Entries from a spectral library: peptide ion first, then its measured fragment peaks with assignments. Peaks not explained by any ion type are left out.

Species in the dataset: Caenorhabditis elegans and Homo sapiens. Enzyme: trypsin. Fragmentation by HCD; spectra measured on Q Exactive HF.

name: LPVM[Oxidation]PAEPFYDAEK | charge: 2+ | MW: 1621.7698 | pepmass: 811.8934
MZ	Relative	label
120.081	0.362	F immonium
129.103	0.472	y1-18
130.087	0.305	y1-17
136.076	0.556	Y immonium
141.103	0.099	PA-28 internal
147.113	0.575	y1
169.097	0.151	PA internal
169.134	0.357	PV-28 internal
183.149	0.378	a2
187.072	0.090	DA internal
197.129	0.473	PV internal
211.144	0.554	b2
245.129	0.107	PF internal
247.111	0.100	VM[Oxidation] internal
258.145	0.205	y2-18
276.156	0.148	y2
292.202	0.158	b3-18
298.142	0.158	PAE internal
310.213	0.311	b3
344.164	0.781	PVM[Oxidation] internal
347.192	0.259	y3
393.249	0.232	b4-64
457.248	0.334	b4
462.220	0.168	y4
523.219	0.248	PFYD internal
583.773	0.093	y10^2+
625.284	0.285	y5
641.297	0.100	PVM[Oxidation]PAE internal
657.291	0.091	y11^2+
754.383	0.240	b7
755.351	0.155	y13^2+
779.892	0.093	prec-64^2+
869.405	0.759	y7
980.444	0.110	y8-18
1069.483	0.121	y9
1166.539	1.000	y10
1249.575	0.202	y11-64
END
Reliability: 99%

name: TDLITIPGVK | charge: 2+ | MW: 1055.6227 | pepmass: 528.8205
MZ	Relative	label
74.061	0.058	a1
84.082	0.098	K-17 immonium
86.097	1.000	L/I immonium
129.103	0.112	y1-18
130.086	0.090	y1-17
147.113	0.131	y1
155.081	0.062	PG internal
183.149	0.042	IP-28 internal
189.087	0.104	a2
197.128	0.052	IT-18 internal
199.181	0.118	LI-28 internal
201.124	0.112	DL-28 internal
211.145	0.044	IP internal
215.139	0.045	IT internal
217.082	0.323	b2
227.176	0.041	LI internal
229.118	0.026	DL internal
254.150	0.091	PGV internal
310.214	0.065	LIT-18 internal
312.156	0.027	b3-18
328.221	0.030	LIT internal
330.166	0.130	b3
382.245	0.020	y4-18
400.256	0.587	y4
513.337	0.042	y5
614.389	0.137	y6
840.552	0.034	y8
END
Reliability: 99%

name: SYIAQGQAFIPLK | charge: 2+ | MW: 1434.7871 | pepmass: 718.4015
MZ	Relative	label
101.072	0.161	Q immonium
120.081	0.308	F immonium
129.103	0.273	y1-18
130.087	0.192	y1-17
136.076	0.324	Y immonium
147.113	0.453	y1
157.134	0.110	IA-28 internal
158.092	0.049	QG-28 internal
183.149	0.208	IP-28 internal
185.128	0.140	IA internal
186.088	0.061	QG internal
200.104	0.094	AQ internal
211.144	0.212	IP internal
223.108	0.944	a2
251.103	0.827	b2
257.125	0.102	AQG internal
260.197	0.146	y2
313.187	0.056	IAQ internal
314.145	0.064	QGQ internal
357.250	1.000	y3
364.187	0.246	b3
404.190	0.083	GQAF internal
435.226	0.081	b4
470.336	0.119	y4
873.522	0.193	y8
1001.583	0.080	y9
1072.616	0.183	y10
END
Reliability: 99%